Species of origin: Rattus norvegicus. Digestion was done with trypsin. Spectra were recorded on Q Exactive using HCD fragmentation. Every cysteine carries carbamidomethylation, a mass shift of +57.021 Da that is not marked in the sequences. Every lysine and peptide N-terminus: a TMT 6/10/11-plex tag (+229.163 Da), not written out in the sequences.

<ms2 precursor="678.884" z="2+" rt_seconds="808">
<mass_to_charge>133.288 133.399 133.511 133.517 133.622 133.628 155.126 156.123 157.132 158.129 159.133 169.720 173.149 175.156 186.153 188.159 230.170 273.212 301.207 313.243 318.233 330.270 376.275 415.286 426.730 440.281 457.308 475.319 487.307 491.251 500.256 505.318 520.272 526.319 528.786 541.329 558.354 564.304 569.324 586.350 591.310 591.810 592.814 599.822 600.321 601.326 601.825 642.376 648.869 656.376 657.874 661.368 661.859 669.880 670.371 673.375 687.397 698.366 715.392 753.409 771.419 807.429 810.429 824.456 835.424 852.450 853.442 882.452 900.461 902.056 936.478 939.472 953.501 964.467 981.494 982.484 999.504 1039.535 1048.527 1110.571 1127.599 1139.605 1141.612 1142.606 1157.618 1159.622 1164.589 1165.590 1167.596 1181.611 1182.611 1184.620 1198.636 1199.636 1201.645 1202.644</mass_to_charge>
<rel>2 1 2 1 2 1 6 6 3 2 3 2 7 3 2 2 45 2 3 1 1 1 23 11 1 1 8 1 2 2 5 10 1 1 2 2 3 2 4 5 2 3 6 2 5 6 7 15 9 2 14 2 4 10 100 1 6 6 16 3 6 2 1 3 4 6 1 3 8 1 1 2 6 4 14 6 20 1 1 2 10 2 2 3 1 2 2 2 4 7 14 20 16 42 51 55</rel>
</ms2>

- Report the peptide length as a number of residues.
  Its length is 7 residues.

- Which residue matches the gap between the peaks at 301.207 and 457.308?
  That is a gap of 156.101, so it matches arginine (R) (residue mass 156.101).

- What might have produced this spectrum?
  AREEHEK
Confidence: 99%
Other candidates: none

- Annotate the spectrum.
  670.371 → precursor-NH3^2
230.170 → tag ion
376.275 → y1
715.392 → b4
642.376 → y3
981.494 → b6
669.880 → precursor-H2O^2
505.318 → y2
900.461 → y5
457.308 → b2
852.450 → b5
687.397 → a4
953.501 → a6
698.366 → b4-NH3
771.419 → y4
586.350 → b3
569.324 → b3-NH3
964.467 → b6-NH3
835.424 → b5-NH3
753.409 → y4-H2O
301.207 → b1
558.354 → a3
824.456 → a5
882.452 → y5-H2O
528.786 → y6^2
273.212 → a1
491.251 → b6^2
487.307 → y2-H2O
440.281 → b2-NH3
1039.535 → y6-NH3
426.730 → b5^2
520.272 → y6-NH3^2

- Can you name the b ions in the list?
  b1, b2, b3, b4, b5 and b6.

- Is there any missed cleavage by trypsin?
  Cleavage did not occur after R2; the total is 1.

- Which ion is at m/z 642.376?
  m/z 642.376 is y3: the last 3 residues (HEK), charge 1+.

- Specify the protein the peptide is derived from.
  Hsc70-interacting protein (St13, P50503), residues 256 to 262.